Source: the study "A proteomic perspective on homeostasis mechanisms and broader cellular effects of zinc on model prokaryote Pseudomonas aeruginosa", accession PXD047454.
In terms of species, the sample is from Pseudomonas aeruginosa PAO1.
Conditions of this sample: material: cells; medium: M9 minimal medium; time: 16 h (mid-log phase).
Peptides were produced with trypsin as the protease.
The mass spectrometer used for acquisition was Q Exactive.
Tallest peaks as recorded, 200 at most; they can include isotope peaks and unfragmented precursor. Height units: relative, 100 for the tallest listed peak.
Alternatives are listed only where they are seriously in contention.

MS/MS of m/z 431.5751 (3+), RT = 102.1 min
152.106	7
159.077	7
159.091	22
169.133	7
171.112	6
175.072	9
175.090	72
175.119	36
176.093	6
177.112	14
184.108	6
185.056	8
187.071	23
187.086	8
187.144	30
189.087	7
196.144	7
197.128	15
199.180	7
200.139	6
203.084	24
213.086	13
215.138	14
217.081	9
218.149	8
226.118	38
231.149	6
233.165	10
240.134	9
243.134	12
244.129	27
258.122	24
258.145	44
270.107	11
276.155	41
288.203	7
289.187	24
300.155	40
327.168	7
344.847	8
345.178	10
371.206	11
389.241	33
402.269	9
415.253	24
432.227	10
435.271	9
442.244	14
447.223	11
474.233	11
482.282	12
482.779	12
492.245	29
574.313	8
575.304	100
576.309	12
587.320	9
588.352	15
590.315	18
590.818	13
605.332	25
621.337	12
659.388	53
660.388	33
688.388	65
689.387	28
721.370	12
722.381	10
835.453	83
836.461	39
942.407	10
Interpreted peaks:
  276.155 y2
  389.241 y3
  575.304 y5
  688.388 y6
  835.453 y7
  482.282 y8(2+)
  590.315 y10(2+)
  215.138 b2
  605.332 b5
  258.145 y2-H2O
  197.128 b2-H2O
  587.320 b5-H2O
  187.144 a2
  300.155 int IGE
  327.168 int TDK-H2O
  345.178 int TDK
  447.223 int FIGE
  492.245 int TDKF
  482.779 y8(2+) isotope
  576.309 y5 isotope
  590.818 y10(2+) isotope
  689.387 y6 isotope
  836.461 y7 isotope
Plausible peptides: {"LTDKFIGEIEK": "near certain, 99%"}
Modifications: none | Calculated monoisotopic mass: 1291.7024 Da | Intensity explained: 49% | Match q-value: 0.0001 | Source protein: Ribosome-recycling factor (frr, O82853) | Species: Pseudomonas aeruginosa | Neutral mass: 1291.703 Da | Stretches of unproven order: G7-E8, E10-K11